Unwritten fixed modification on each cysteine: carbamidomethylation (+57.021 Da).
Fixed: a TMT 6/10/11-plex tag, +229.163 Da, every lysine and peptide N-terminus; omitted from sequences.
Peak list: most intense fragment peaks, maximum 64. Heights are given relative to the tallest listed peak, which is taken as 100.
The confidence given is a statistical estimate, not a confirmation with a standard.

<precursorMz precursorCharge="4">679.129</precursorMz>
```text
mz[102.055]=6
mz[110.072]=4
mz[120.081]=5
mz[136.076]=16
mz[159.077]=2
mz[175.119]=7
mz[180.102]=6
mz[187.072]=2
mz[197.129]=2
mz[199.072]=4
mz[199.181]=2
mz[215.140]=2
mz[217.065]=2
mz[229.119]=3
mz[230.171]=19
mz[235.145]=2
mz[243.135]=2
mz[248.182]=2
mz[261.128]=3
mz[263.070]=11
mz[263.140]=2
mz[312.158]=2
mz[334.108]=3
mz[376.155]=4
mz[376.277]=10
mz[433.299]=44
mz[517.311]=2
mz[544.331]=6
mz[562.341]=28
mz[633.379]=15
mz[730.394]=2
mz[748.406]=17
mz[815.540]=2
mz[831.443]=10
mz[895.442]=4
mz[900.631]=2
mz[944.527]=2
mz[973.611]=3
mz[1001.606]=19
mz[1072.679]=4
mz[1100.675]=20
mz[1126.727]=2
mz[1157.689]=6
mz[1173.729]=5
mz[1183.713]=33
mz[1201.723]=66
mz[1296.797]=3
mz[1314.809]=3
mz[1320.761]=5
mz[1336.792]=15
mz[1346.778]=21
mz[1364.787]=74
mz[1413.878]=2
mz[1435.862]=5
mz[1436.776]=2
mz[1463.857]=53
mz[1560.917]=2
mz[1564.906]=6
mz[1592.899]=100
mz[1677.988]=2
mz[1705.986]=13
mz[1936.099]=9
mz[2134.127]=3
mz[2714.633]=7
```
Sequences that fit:
- EKVGEVTYVELLM(ox)DAEGK: 99%
PTMs: oxidation on M13 | Calculated mass: 2712.4864 Da | Explained intensity: 89% | Bonds covered: 14 of 17 | Protein's organism: Homo sapiens
What each peak is:
```text
mz[102.055]=6 "imm. E"
mz[110.072]=4 "?"
mz[120.081]=5 "?"
mz[136.076]=16 "imm. Y"
mz[159.077]=2 "internal GE-CO"
mz[175.119]=7 "?"
mz[180.102]=6 "?"
mz[187.072]=2 "internal GE"
mz[197.129]=2 "?"
mz[199.072]=4 "?"
mz[199.181]=2 "?"
mz[215.140]=2 "internal EL-CO"
mz[217.065]=2 "?"
mz[229.119]=3 "internal EV"
mz[230.171]=19 "tag ion"
mz[235.145]=2 "internal YV-CO"
mz[243.135]=2 "internal EL"
mz[248.182]=2 "?"
mz[261.128]=3 "internal LM(ox)"
mz[263.070]=11 "internal M(ox)D"
mz[263.140]=2 "internal YV"
mz[312.158]=2 "?"
mz[334.108]=3 "internal M(ox)DA"
mz[376.155]=4 "internal LM(ox)D"
mz[376.277]=10 "y1+"
mz[433.299]=44 "y2+"
mz[517.311]=2 "?"
mz[544.331]=6 "y3-H2O+"
mz[562.341]=28 "y3+"
mz[633.379]=15 "y4+"
mz[730.394]=2 "y5-H2O+"
mz[748.406]=17 "y5+"
mz[815.540]=2 "b3+"
mz[831.443]=10 "y6-CH4SO+"
mz[895.442]=4 "y6+"
mz[900.631]=2 "?"
mz[944.527]=2 "y7-CH4SO+"
mz[973.611]=3 "a5+"
mz[1001.606]=19 "b5+"
mz[1072.679]=4 "a6+"
mz[1100.675]=20 "b6+"
mz[1126.727]=2 "?"
mz[1157.689]=6 "?"
mz[1173.729]=5 "a7+"
mz[1183.713]=33 "b7-H2O+"
mz[1201.723]=66 "b7+"
mz[1296.797]=3 "?"
mz[1314.809]=3 "?"
mz[1320.761]=5 "?"
mz[1336.792]=15 "a8+"
mz[1346.778]=21 "b8-H2O+"
mz[1364.787]=74 "b8+"
mz[1413.878]=2 "?"
mz[1435.862]=5 "a9+"
mz[1436.776]=2 "?"
mz[1463.857]=53 "b9+"
mz[1560.917]=2 "?"
mz[1564.906]=6 "a10+"
mz[1592.899]=100 "b10+"
mz[1677.988]=2 "a11+"
mz[1705.986]=13 "b11+"
mz[1936.099]=9 "?"
mz[2134.127]=3 "?"
mz[2714.633]=7 "?"
```

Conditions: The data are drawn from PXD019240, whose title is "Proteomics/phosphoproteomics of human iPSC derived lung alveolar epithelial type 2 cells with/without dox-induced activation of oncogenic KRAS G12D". Origin (species): Homo sapiens. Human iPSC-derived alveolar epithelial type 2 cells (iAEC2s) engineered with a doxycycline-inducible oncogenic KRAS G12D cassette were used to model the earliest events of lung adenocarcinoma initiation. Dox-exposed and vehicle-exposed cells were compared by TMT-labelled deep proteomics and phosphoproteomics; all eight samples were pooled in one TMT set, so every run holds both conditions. Sample details: strain: iPSC line with NKX2-1 GFP and SFTPC tdTomato reporters; material: iPSC-derived alveolar epithelial type 2 cells; genotype: doxycycline-inducible KRAS G12D in AAVS1; extract: whole proteome; tmt mix: doxycycline vs vehicle. Proteolysis was carried out with trypsin. The measurements were made on Q Exactive HF-X. Note that fragments of known charge are reported as if singly charged.